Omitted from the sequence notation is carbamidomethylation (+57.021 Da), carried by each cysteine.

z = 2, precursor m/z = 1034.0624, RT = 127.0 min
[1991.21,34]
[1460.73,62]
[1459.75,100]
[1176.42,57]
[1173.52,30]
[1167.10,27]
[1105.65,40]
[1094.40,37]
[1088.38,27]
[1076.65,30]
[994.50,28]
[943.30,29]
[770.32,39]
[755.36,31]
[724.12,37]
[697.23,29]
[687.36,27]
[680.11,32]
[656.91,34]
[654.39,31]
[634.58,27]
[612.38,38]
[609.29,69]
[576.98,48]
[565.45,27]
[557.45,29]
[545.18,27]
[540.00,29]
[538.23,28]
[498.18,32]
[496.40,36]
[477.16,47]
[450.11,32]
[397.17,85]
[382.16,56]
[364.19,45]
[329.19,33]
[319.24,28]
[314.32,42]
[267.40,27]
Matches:
* FFSLLPGEIVLASLDGFNK: low, 60%
Peaks accounted for:
[1991.21,34] [?]
[1460.73,62] [y14 13C]
[1459.75,100] [y14]
[1176.42,57] [y11]
[1173.52,30] [?]
[1167.10,27] [?]
[1105.65,40] [?]
[1094.40,37] [?]
[1088.38,27] [?]
[1076.65,30] [?]
[994.50,28] [?]
[943.30,29] [?]
[770.32,39] [?]
[755.36,31] [?]
[724.12,37] [?]
[697.23,29] [?]
[687.36,27] [b6-H2O]
[680.11,32] [?]
[656.91,34] [?]
[654.39,31] [?]
[634.58,27] [?]
[612.38,38] [?]
[609.29,69] [?]
[576.98,48] [?]
[565.45,27] [?]
[557.45,29] [?]
[545.18,27] [?]
[540.00,29] [?]
[538.23,28] [?]
[498.18,32] [?]
[496.40,36] [?]
[477.16,47] [b4-H2O]
[450.11,32] [?]
[397.17,85] [?]
[382.16,56] [b3]
[364.19,45] [b3-H2O]
[329.19,33] [?]
[319.24,28] [?]
[314.32,42] [?]
[267.40,27] [a2]

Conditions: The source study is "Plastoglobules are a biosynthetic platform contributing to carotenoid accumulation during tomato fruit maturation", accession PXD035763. Organism: Solanum lycopersicum. Plastoglobules were isolated from chloroplasts of mature green tomato fruit and chromoplasts of ripe red fruit. Their proteomes were compared to test whether chromoplast plastoglobules act as a carotenoid biosynthesis platform. Two independent biological replicates were analysed per plastid type. The sample: strain: Micro-Tom; material: fruit plastoglobules. Proteins were proteolysed with trypsin. Spectra from Orbitrap Exploris 480. Fragment tolerance: 0.5 m/z.